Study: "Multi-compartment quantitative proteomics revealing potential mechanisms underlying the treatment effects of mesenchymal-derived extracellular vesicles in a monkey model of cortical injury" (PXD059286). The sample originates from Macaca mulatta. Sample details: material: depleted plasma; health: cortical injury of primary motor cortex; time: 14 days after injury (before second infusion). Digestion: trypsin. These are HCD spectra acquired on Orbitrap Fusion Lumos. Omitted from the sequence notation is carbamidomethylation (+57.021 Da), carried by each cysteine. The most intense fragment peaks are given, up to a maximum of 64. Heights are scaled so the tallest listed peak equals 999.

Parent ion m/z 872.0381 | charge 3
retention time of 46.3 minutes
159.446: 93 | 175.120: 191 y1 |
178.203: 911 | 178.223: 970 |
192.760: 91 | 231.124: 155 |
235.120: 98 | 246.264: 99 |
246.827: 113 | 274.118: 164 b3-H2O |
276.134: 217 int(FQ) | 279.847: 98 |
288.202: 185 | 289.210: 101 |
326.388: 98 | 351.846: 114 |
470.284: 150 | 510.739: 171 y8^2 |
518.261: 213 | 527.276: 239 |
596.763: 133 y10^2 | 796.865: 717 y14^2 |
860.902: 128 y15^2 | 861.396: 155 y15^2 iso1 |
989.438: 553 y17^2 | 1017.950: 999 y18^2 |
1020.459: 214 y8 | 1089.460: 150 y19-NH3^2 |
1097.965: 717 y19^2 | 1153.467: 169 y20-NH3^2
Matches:
1. GSFQCGPCQPGFVGDQESGCQRR: probable
Elemental formula: C105H160N36O37S3
Theoretical neutral mass: 2613.0907 Da
Precursor mass error: +0.7 ppm
Intensity explained: 56%
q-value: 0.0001
Observed mass: 2613.092 Da